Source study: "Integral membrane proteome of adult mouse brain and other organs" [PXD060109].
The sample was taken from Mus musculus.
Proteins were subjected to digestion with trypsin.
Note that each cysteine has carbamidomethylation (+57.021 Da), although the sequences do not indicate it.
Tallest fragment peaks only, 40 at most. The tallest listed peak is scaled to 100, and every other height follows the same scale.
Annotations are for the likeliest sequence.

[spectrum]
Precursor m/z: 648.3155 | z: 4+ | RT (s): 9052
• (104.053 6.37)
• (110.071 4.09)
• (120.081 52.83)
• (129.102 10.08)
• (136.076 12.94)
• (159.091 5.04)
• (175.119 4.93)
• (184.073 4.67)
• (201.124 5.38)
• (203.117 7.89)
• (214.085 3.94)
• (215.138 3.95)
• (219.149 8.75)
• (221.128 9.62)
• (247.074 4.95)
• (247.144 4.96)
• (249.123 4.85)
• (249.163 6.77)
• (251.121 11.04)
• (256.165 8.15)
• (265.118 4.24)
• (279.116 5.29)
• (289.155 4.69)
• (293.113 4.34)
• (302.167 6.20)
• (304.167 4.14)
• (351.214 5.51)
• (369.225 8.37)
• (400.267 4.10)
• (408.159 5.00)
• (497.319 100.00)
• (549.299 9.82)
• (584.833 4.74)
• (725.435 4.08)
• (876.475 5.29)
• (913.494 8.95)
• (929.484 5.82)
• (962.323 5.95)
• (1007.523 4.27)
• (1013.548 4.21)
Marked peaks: 104.05 immonium M, 120.08 immonium F, 129.10 y1-H2O, 136.08 immonium Y, 215.14 internal LT, 219.15 internal FV-CO, 221.13 internal TF-CO, 247.14 internal FV, 249.12 internal TF, 249.16 y4^2, 251.12 a2, 256.17 internal VGV, 265.12 internal EY-CO, 279.12 b2, 293.11 internal EY, 304.17 internal FVG, 351.21 internal PPR, 400.27 y3, 408.16 b3, 497.32 y4, 584.83 y11^2, 725.44 y6, 913.49 y8, 962.32 b7
Possible sequences:
#1 FMEYEM[+15.9949]DLTFVGVVGMLDPPRK, probability 0.85
#2 something unlisted, probability 0.15
Modifications: oxidation on M6; Chemical formula: C117H180N26O34S3; Calculated monoisotopic mass: 2589.2317 Da; Cleavages seen: 8 of 21; Organism: Mus musculus